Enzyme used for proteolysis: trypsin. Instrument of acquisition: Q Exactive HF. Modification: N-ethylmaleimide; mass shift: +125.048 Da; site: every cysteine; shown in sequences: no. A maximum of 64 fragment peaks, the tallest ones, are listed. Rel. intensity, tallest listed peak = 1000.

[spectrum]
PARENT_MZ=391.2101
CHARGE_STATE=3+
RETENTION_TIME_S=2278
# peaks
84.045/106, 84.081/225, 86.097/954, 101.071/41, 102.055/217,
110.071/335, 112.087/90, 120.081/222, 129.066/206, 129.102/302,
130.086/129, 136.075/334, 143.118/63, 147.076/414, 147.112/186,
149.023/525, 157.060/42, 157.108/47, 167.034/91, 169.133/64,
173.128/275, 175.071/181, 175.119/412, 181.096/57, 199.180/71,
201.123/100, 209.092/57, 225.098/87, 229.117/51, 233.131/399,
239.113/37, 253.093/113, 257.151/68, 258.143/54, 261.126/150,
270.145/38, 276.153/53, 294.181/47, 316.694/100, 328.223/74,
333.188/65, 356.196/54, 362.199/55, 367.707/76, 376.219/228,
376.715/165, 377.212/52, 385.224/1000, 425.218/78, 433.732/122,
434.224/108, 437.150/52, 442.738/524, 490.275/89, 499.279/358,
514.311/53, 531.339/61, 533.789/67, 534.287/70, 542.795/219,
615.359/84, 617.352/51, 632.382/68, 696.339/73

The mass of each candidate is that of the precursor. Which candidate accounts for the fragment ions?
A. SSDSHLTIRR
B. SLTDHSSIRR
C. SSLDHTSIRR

C
In terms of matched b and y ions, the counts are 4 for A, 4 for B and 9 for C.

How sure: near certain
What each peak is:
86.097 → imm. L/I
110.071 → imm. H
112.087 → imm. R-NH3
147.076 → a2
157.060 → b2-H2O
157.108 → y1-H2O
173.128 → int(SL-CO)
175.071 → b2
175.119 → y1
201.123 → int(SL)
225.098 → int(DH-CO)
229.117 → int(LD)
239.113 → int(HT)
253.093 → int(DH)
270.145 → b3-H2O
316.694 → y5^2
333.188 → y8^3
362.199 → y9^3
376.219 → y6-H2O^2
376.715 → y6-NH3^2
385.224 → y6^2
433.732 → y7-H2O^2
434.224 → y7-NH3^2
442.738 → y7^2
490.275 → y8-H2O^2
499.279 → y8^2
514.311 → y4-NH3
531.339 → y4
533.789 → y9-H2O^2
534.287 → y9-NH3^2
542.795 → y9^2
615.359 → y5-NH3
632.382 → y5